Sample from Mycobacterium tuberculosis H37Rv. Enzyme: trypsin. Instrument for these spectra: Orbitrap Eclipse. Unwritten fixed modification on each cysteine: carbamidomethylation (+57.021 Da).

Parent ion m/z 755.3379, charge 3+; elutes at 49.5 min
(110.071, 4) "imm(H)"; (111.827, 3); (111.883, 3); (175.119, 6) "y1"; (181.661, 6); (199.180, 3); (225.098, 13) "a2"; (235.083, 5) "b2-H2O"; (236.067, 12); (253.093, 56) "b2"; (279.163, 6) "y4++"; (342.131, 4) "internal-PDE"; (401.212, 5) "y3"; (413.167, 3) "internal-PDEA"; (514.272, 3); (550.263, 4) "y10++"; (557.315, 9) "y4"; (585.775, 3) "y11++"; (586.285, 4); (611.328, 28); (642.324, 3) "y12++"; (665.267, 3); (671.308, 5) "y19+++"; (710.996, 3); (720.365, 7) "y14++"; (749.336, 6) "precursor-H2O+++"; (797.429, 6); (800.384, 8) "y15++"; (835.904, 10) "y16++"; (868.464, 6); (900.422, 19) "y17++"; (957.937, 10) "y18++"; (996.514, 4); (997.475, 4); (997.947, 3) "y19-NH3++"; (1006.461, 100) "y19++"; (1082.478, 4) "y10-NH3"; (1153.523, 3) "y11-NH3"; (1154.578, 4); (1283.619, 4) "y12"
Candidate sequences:
1. DHPDEACGVLAGPEGSDRPER [0.99]
Error: -0.2 ppm | Bond coverage: 12 of 20 | Protein match: CysO-cysteine peptidase (mec, P9WHS1) | Residues whose order the peaks leave open: D1-H2, G8-V9, G12-D17, P19-E20